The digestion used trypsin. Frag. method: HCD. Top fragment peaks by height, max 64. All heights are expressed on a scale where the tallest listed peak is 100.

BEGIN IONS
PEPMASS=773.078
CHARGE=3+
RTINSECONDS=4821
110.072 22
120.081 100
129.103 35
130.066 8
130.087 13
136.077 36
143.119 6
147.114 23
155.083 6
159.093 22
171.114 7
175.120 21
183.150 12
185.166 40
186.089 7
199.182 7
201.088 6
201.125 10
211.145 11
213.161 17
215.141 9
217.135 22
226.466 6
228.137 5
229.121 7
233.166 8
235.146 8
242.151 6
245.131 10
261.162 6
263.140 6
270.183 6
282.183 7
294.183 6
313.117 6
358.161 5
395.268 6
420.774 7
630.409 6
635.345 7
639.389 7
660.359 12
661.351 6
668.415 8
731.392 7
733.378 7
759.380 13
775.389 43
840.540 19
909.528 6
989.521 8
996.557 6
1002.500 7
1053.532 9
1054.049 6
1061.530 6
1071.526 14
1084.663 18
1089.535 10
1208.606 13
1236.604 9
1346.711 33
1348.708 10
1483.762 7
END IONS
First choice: LVGAGAFAFHPTLEWLFIGDR
Confidence in the match: probable
Competing matches: none
Bond coverage: 5 of 20
Observed mass: 2316.212 Da
Order taken from the database: L1-V2, A4-F9, P11-D20
Explained peaks: y(1)+ 175.12 | y(11)+ 1346.71 | y(12)+ 1483.76 | b(2)+ 213.16 | b(3)+ 270.18 | y(12)-H2O++ 733.38 | a(2)+ 185.17 | GAG internal 186.09 | VGA internal 228.14 | immonium H 110.07 | immonium F 120.08 | immonium W 159.09